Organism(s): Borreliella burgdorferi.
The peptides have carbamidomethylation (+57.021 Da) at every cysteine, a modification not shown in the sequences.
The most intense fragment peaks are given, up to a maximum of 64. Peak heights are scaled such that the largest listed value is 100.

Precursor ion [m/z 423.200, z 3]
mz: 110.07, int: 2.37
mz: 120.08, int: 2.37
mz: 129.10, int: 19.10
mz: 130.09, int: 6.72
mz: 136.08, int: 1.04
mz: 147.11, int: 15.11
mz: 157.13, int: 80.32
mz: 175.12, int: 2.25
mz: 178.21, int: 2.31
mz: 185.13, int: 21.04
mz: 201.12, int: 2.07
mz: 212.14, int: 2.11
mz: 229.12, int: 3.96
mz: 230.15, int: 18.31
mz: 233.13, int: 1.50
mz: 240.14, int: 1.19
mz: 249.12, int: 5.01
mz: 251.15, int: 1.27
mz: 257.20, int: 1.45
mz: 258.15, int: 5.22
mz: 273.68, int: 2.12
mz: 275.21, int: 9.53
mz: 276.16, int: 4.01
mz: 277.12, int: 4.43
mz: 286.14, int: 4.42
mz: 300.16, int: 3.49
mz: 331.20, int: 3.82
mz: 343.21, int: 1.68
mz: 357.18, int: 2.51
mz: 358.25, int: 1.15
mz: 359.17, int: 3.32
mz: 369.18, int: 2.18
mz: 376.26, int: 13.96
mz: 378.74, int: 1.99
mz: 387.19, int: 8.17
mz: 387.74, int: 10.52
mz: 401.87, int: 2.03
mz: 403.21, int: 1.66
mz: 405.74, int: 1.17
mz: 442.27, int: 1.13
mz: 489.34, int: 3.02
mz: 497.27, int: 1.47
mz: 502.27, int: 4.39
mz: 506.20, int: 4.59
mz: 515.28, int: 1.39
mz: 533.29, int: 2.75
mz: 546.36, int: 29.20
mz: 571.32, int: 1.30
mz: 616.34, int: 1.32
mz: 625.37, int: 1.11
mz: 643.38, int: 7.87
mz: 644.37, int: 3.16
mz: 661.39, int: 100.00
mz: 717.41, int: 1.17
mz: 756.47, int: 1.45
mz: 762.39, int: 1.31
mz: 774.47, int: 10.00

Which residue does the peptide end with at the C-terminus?
Lysine, i.e. K.

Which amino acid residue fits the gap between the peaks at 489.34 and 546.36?
Measured gap 57.02 versus residue mass 57.02: a match to glycine (G).

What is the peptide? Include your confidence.
(ac)-M(ox)T(ph)HVN(deam)GLKTK (98%)

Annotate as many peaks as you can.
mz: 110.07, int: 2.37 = imm H
mz: 120.08, int: 2.37 = none
mz: 129.10, int: 19.10 = y(1)-H2O
mz: 130.09, int: 6.72 = y(1)-NH3
mz: 136.08, int: 1.04 = none
mz: 147.11, int: 15.11 = y(1)
mz: 157.13, int: 80.32 = none
mz: 175.12, int: 2.25 = none
mz: 178.21, int: 2.31 = none
mz: 185.13, int: 21.04 = none
mz: 201.12, int: 2.07 = none
mz: 212.14, int: 2.11 = none
mz: 229.12, int: 3.96 = none
mz: 230.15, int: 18.31 = y(2)-H2O
mz: 233.13, int: 1.50 = none
mz: 240.14, int: 1.19 = none
mz: 249.12, int: 5.01 = none
mz: 251.15, int: 1.27 = none
mz: 257.20, int: 1.45 = none
mz: 258.15, int: 5.22 = none
mz: 273.68, int: 2.12 = y(5)^2
mz: 275.21, int: 9.53 = none
mz: 276.16, int: 4.01 = none
mz: 277.12, int: 4.43 = none
mz: 286.14, int: 4.42 = int. N(deam)GL
mz: 300.16, int: 3.49 = none
mz: 331.20, int: 3.82 = y(6)^2
mz: 343.21, int: 1.68 = none
mz: 357.18, int: 2.51 = none
mz: 358.25, int: 1.15 = y(3)-H2O
mz: 359.17, int: 3.32 = none
mz: 369.18, int: 2.18 = none
mz: 376.26, int: 13.96 = y(3)
mz: 378.74, int: 1.99 = none
mz: 387.19, int: 8.17 = none
mz: 387.74, int: 10.52 = none
mz: 401.87, int: 2.03 = p-CH4SO^3
mz: 403.21, int: 1.66 = none
mz: 405.74, int: 1.17 = none
mz: 442.27, int: 1.13 = none
mz: 489.34, int: 3.02 = y(4)
mz: 497.27, int: 1.47 = none
mz: 502.27, int: 4.39 = none
mz: 506.20, int: 4.59 = none
mz: 515.28, int: 1.39 = none
mz: 533.29, int: 2.75 = none
mz: 546.36, int: 29.20 = y(5)
mz: 571.32, int: 1.30 = none
mz: 616.34, int: 1.32 = none
mz: 625.37, int: 1.11 = none
mz: 643.38, int: 7.87 = y(6)-H2O
mz: 644.37, int: 3.16 = y(6)-H2O isotope
mz: 661.39, int: 100.00 = y(6)
mz: 717.41, int: 1.17 = none
mz: 756.47, int: 1.45 = none
mz: 762.39, int: 1.31 = none
mz: 774.47, int: 10.00 = none

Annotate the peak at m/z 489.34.
m/z: 489.34 | Ion: y(4) | Description: the last 4 residues (LKTK), charge 1+

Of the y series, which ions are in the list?
y1, y3, y4, y5 and y6.

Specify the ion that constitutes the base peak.
Assignment for m/z 661.39: y(6), i.e. the last 6 residues (NGLKTK), charge 1+.